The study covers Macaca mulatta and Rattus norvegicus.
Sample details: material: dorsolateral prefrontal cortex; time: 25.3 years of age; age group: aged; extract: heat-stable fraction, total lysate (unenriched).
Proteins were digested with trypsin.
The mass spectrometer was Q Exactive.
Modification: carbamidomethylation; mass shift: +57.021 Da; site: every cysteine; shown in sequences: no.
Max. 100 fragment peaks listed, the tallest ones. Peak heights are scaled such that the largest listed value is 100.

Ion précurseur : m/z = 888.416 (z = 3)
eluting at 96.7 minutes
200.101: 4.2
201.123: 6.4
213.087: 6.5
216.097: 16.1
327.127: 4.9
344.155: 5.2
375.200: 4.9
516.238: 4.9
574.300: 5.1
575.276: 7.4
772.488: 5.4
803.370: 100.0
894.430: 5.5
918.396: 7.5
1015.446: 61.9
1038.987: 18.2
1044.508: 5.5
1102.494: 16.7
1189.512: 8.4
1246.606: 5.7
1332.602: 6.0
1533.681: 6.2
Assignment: TASQQAPPHIELSNSSPDPMAEAER - 90%
PTMs: none
Formula: C110H175N33O42S
Theoretical neutral mass: 2662.2293 Da
Share of listed intensity explained: 87%
Bonds covered: 9 of 24
Measured neutral mass: 2662.226 Da
Order not shown by the fragments: T1-Q5, P7-N14, P19-M20, A21-E22, A23-R25
Explained peaks:
803.37: y7
1015.45: y9
1038.99: y19++
1102.49: y10
216.10: internal-SQ
1189.51: y11
918.40: y8
575.28: y5
213.09: internal-PD
201.12: internal-LS
344.16: internal-SQQ
574.30: internal-PPHIE
516.24: b5
375.20: y3
200.10: internal-QA